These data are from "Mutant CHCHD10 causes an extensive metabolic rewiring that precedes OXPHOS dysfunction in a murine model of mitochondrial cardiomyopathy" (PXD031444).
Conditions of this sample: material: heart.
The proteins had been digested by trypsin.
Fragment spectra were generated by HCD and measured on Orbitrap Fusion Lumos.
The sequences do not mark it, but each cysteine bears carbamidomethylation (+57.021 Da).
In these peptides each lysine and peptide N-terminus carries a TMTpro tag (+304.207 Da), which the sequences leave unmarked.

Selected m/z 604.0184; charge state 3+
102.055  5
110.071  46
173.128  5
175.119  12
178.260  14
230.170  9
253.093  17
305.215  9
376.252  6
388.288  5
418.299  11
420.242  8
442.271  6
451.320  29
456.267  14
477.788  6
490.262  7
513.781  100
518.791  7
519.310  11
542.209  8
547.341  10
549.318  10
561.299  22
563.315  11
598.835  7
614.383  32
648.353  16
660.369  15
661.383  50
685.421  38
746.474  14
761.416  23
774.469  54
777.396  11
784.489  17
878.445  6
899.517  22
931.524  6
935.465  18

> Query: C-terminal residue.
Lysine, symbol K.

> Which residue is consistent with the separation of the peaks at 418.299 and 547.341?
A difference of 129.042 is observed; it matches glutamate (E), residue mass 129.043.

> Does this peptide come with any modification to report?
No reportable modification.

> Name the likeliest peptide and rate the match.
  IENLHDVAYK - very strong, 99%

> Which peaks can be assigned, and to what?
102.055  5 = imm(E)
110.071  46 = imm(H)
173.128  5 = unassigned
175.119  12 = unassigned
178.260  14 = unassigned
230.170  9 = unassigned
253.093  17 = internal HD
305.215  9 = tag ion
376.252  6 = unassigned
388.288  5 = unassigned
418.299  11 = b1
420.242  8 = unassigned
442.271  6 = unassigned
451.320  29 = y1
456.267  14 = b5(2+)
477.788  6 = unassigned
490.262  7 = unassigned
513.781  100 = b6(2+)
518.791  7 = y6(2+)
519.310  11 = unassigned
542.209  8 = unassigned
547.341  10 = b2
549.318  10 = unassigned
561.299  22 = unassigned
563.315  11 = b7(2+)
598.835  7 = b8(2+)
614.383  32 = y2
648.353  16 = unassigned
660.369  15 = unassigned
661.383  50 = b3
685.421  38 = y3
746.474  14 = a4
761.416  23 = unassigned
774.469  54 = b4
777.396  11 = unassigned
784.489  17 = y4
878.445  6 = unassigned
899.517  22 = y5
931.524  6 = unassigned
935.465  18 = unassigned